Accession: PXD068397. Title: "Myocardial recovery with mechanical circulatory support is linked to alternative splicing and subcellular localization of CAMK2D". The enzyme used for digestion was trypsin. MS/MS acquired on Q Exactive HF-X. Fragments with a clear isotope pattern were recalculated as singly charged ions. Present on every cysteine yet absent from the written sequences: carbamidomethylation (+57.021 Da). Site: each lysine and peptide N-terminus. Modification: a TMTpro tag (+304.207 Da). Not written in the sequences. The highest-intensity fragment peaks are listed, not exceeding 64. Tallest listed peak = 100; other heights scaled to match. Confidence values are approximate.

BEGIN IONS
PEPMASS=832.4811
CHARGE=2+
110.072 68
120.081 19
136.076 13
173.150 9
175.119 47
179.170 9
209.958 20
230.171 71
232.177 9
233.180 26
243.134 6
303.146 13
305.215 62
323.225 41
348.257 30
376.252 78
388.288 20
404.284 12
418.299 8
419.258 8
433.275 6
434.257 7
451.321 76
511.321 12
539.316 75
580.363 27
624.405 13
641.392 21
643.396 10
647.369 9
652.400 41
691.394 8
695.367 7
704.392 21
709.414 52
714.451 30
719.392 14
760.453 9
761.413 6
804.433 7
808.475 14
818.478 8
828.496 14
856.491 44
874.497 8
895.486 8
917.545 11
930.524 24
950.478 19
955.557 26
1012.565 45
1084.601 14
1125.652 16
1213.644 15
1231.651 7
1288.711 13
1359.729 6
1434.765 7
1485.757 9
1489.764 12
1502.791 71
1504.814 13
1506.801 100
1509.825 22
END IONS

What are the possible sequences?
AYIGFVEEK
Posterior probability: 0.99

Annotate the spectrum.
120.08 -> immonium F | 136.08 -> immonium Y | 305.22 -> intact tag | 348.26 -> a1 | 376.25 -> b1 | 451.32 -> y1 | 511.32 -> a2 | 539.32 -> b2 | 580.36 -> y2 | 624.41 -> a3 | 652.40 -> b3 | 691.39 -> y3-H2O | 709.41 -> b4 | 808.48 -> y4 | 828.50 -> a5 | 856.49 -> b5 | 955.56 -> b6 | 1012.57 -> y6 | 1084.60 -> b7 | 1125.65 -> y7 | 1213.64 -> b8 | 1288.71 -> y8